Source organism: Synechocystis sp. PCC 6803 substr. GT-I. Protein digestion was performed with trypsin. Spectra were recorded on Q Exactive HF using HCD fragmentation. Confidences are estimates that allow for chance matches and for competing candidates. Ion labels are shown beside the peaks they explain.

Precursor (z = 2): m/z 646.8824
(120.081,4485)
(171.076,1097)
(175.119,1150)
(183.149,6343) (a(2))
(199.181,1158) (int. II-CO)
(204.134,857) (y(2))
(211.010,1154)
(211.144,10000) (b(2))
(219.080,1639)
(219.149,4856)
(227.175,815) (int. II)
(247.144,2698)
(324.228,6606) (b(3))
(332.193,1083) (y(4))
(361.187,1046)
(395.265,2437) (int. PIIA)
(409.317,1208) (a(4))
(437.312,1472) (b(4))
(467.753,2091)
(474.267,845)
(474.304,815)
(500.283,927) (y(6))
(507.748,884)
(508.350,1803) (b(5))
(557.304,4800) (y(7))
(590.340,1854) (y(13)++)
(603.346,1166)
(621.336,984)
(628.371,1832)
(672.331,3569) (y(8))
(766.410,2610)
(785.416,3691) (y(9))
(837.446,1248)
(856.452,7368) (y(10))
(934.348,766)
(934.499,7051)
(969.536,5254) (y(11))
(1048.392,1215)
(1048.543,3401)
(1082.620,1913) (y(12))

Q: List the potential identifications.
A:
- LPIIAIDGPAGAGK, probability 0.99
Looks chimeric with: FVNPAYEVLSR/2 at m/z 647.84, with y(1) 175.119, b(2) 247.144, b(3) 361.187, y(4) 474.304, y(5) 603.346, y(6) 766.410, y(7) 837.446, y(8) 934.499, y(9) 1048.543